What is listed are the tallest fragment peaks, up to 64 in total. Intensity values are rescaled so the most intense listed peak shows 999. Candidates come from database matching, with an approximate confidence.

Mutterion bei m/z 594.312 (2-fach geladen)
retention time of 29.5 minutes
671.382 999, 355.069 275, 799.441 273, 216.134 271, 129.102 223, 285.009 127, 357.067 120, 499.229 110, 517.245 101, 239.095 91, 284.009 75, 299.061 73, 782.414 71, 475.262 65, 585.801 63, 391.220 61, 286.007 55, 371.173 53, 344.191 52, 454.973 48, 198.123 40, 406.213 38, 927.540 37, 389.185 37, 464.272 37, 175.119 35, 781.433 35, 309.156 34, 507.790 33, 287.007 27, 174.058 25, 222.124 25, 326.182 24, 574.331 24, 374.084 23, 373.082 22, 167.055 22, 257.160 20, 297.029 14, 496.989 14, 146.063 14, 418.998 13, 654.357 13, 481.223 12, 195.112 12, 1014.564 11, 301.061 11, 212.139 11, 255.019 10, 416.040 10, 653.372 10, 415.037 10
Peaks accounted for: 175.12 is y1 +R, 475.26 is y4 +SNV, 574.33 is y5 +V, 671.38 is y6 +P, 799.44 is y7 +Q, 927.54 is y8 +K, 464.27 is y8²⁺, 1014.56 is y9 +S, 507.79 is y9²⁺, 174.06 is b1 +[Acetyl]-M, 389.19 is b3 +SK, 517.25 is b4 +Q, 257.16 is y2-NH3, 653.37 is y6-H2O, 654.36 is y6-NH3, 781.43 is y7-H2O, 782.41 is y7-NH3, 391.22 is y7-H2O²⁺, 371.17 is b3-H2O, 499.23 is b4-H2O, 146.06 is a1, 585.80 is precursor-NH3²⁺, 198.12 is int(SK-H2O), 216.13 is int(SK), 326.18 is int(SKQ-H2O), 344.19 is int(SKQ)
Best candidate: [Acetyl]-MSKQPVSNVR
Confidence: 99%
PTMs: acetylation on the N-terminus
Intensity explained: 64%
Taxon: Homo sapiens
Precursor neutral mass: 1186.609 Da

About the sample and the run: This sample is of Homo sapiens origin. Fragmentation was carried out by HCD.